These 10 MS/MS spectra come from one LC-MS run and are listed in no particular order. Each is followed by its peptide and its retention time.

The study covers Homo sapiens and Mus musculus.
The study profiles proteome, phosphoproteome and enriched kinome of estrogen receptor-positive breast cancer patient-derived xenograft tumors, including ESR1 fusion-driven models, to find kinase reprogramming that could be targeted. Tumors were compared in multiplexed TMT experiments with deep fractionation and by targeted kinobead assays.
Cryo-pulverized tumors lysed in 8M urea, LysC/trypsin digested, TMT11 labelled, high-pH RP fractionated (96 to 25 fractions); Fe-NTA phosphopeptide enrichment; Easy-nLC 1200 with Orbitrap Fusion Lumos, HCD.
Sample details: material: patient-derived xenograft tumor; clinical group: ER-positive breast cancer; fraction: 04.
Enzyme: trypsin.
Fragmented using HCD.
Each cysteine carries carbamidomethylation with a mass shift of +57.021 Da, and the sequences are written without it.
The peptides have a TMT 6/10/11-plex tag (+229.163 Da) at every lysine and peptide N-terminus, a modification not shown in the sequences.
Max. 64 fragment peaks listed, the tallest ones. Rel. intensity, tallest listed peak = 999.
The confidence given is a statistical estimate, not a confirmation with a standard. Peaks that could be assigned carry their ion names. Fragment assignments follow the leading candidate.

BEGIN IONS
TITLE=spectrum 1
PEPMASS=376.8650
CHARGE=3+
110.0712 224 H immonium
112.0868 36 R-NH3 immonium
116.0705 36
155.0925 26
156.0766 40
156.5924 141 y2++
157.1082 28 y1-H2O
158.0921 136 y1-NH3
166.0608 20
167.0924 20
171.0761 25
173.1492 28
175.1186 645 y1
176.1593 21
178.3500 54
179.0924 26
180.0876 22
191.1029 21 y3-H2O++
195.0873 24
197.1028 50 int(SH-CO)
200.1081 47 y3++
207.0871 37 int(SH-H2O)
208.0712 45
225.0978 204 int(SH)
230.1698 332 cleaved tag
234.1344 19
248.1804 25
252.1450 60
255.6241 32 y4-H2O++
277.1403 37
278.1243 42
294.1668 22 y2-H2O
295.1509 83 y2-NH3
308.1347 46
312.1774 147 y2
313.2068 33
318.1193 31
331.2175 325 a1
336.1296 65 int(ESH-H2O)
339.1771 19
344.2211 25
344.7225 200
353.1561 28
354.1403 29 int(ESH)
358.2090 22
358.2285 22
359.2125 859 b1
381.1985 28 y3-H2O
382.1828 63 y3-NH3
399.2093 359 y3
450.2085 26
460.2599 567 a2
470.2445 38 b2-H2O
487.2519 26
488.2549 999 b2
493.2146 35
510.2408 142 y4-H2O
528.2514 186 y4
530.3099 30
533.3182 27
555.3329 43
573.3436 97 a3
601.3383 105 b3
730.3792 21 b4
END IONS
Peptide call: EELESHR, 0.99
Eluted at 24.0 min

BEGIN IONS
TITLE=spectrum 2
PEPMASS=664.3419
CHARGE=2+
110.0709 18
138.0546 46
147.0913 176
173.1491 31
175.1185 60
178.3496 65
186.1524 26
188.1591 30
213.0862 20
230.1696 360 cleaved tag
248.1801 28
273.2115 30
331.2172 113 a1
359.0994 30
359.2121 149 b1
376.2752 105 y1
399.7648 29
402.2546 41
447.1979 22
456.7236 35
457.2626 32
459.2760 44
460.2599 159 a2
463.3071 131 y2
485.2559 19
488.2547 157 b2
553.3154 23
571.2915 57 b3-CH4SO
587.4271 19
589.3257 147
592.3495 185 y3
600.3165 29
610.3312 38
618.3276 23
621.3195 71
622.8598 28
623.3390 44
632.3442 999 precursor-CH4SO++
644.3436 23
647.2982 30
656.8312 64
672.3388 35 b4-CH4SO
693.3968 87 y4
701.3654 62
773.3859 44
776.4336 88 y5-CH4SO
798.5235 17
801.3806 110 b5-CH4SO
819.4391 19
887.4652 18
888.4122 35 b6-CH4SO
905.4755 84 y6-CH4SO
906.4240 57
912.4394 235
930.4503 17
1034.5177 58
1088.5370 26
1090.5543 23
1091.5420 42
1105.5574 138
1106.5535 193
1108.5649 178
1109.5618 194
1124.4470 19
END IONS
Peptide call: EEM(+15.99)TESK, 0.99
Eluted at 25.9 min

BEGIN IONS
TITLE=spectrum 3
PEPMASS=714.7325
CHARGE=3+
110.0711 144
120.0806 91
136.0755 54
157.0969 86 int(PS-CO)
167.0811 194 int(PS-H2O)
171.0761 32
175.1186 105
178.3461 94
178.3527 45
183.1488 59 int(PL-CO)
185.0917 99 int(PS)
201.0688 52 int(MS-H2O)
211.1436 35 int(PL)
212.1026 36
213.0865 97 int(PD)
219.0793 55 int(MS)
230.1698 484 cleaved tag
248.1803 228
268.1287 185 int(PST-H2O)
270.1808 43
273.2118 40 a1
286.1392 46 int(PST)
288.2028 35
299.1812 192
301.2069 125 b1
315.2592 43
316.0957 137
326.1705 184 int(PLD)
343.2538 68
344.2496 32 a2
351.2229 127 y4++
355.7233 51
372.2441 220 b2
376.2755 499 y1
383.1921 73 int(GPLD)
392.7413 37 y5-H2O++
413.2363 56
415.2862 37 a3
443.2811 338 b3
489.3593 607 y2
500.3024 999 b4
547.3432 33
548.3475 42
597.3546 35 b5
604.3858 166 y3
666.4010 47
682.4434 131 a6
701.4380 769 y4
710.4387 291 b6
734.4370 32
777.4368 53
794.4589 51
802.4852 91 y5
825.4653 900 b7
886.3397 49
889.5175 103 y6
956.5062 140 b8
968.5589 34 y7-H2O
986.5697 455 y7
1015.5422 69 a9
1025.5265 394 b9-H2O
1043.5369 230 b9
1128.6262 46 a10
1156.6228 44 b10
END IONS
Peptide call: AAAGPLDMSLPSTPDIK, 0.99
Eluted at 84.7 min

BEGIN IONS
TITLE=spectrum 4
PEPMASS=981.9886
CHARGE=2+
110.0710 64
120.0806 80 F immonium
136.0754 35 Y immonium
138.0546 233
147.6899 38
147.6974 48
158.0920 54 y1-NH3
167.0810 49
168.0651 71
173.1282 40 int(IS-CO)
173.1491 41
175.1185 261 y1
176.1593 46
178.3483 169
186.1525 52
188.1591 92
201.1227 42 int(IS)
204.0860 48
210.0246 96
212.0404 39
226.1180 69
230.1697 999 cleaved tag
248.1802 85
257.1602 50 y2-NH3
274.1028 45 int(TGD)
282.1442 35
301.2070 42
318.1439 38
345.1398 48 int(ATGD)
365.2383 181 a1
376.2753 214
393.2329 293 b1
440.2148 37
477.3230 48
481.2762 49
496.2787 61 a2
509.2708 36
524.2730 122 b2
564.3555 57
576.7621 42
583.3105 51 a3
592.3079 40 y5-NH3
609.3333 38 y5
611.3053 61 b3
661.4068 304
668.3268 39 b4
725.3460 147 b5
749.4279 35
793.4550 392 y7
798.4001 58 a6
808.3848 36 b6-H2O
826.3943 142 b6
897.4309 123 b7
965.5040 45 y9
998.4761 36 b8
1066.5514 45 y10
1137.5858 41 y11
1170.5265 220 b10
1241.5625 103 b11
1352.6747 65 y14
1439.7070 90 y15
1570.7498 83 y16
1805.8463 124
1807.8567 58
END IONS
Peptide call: YMSGGTATGDAISFTVR, 0.99
Eluted at 67.4 min

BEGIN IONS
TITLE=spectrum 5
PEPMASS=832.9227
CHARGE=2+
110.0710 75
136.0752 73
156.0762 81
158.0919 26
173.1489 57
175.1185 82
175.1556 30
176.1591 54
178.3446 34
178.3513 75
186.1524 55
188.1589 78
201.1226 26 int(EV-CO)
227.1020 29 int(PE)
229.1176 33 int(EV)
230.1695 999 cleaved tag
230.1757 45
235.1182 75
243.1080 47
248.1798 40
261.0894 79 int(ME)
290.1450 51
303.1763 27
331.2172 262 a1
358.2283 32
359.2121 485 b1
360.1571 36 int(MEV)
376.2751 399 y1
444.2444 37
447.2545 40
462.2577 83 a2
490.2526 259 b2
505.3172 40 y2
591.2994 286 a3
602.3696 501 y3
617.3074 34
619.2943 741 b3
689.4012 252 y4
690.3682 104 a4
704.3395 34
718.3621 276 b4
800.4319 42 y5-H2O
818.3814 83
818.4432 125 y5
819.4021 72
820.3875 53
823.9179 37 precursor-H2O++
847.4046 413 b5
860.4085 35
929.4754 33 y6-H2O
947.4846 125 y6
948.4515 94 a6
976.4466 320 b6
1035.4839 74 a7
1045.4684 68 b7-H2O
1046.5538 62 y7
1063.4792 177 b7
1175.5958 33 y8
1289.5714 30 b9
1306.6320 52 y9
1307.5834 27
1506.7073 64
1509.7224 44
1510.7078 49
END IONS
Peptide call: EMEVEESPEK, 0.99
Eluted at 42.1 min

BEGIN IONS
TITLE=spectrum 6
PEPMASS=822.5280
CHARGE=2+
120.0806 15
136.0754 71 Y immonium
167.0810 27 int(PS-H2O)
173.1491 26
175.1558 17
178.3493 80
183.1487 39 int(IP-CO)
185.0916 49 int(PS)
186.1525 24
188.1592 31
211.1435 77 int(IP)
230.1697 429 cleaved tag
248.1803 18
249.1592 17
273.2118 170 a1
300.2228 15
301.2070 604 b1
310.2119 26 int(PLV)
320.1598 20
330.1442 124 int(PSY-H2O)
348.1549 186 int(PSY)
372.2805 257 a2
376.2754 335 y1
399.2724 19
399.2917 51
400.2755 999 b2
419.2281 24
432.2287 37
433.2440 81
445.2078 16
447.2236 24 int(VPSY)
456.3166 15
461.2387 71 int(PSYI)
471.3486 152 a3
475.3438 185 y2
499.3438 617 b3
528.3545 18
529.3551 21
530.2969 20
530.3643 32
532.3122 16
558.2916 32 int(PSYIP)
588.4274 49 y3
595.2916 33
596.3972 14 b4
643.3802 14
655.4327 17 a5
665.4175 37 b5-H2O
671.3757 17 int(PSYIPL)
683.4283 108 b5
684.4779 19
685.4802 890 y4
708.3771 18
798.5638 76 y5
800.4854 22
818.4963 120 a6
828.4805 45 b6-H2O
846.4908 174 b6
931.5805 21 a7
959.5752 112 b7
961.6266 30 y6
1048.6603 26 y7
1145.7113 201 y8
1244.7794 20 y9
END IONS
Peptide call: AVVPSYIPLVK, 0.99
Eluted at 88.7 min

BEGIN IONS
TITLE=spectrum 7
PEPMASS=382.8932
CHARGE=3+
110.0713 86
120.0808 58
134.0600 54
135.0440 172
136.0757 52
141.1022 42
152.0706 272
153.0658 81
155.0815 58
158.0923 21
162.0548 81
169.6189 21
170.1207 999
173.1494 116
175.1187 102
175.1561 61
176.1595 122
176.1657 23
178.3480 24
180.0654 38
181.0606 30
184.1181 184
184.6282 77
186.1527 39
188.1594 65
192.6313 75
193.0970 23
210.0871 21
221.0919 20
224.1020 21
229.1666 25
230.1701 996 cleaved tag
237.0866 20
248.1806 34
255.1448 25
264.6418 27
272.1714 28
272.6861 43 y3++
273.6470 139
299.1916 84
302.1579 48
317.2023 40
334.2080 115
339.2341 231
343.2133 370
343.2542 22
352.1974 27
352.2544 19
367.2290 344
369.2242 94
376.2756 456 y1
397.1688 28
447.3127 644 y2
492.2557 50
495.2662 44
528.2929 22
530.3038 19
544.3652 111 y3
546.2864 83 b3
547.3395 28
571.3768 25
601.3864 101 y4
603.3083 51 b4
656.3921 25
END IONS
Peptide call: QGMGPAK, 0.90
Eluted at 23.5 min

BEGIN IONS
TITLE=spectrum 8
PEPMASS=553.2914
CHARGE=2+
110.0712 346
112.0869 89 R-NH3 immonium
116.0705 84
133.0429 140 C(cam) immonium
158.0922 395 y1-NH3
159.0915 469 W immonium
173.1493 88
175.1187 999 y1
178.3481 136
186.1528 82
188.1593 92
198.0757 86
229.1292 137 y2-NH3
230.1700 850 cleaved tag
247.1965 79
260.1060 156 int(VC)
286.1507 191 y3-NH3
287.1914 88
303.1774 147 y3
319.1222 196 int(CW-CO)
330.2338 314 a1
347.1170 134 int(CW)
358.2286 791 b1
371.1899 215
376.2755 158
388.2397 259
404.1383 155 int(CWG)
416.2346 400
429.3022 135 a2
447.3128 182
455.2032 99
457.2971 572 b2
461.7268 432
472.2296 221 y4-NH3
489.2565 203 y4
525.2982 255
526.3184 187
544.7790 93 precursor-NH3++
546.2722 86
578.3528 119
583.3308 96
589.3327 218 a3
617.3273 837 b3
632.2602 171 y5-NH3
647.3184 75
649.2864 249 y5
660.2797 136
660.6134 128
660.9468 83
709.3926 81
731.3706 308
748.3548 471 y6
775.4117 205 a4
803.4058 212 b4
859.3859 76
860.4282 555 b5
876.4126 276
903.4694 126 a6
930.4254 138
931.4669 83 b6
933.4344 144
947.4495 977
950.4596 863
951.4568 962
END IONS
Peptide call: QVCWGAR, 0.99
Eluted at 37.6 min

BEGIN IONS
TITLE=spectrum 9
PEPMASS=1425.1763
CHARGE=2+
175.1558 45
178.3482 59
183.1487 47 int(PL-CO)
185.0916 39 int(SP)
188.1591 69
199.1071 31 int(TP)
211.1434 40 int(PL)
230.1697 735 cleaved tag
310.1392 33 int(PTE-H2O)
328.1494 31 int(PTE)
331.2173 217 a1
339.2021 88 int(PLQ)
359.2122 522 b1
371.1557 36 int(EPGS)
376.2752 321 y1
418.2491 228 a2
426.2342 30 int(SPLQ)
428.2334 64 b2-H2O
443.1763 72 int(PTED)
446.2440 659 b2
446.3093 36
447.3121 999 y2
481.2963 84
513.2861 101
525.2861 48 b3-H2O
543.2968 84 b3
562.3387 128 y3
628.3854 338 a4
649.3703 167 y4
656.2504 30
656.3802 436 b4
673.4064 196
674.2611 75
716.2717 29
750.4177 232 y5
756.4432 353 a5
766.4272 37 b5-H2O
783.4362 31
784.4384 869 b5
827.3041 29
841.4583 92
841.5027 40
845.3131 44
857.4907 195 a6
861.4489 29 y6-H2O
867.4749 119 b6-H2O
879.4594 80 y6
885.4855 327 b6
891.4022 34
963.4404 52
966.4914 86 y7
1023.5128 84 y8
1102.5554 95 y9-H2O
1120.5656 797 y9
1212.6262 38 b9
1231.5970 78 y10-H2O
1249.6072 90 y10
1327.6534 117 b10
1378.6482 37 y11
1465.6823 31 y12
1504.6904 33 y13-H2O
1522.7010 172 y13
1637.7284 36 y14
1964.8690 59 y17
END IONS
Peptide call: ESPLQTPTEDGSEEPGSETSDAK, 0.99
Eluted at 47.3 min

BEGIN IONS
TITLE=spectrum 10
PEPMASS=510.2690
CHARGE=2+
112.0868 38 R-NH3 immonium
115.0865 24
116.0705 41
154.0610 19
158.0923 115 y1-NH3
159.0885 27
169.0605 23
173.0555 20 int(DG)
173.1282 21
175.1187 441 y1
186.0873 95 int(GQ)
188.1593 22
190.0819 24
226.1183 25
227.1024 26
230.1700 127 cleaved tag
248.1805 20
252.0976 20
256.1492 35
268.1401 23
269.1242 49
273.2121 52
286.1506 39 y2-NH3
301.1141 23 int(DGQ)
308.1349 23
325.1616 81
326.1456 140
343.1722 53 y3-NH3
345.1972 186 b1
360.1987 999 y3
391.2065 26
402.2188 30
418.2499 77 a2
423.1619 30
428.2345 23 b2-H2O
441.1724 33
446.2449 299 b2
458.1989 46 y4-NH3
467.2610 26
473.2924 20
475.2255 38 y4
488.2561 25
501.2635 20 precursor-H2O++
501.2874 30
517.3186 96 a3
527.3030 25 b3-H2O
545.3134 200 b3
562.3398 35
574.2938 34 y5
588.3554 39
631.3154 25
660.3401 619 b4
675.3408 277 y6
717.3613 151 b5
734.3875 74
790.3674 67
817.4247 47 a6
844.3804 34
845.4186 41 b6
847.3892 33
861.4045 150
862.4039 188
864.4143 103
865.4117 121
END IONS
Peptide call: DTVDGQR, 0.99
Eluted at 22.1 min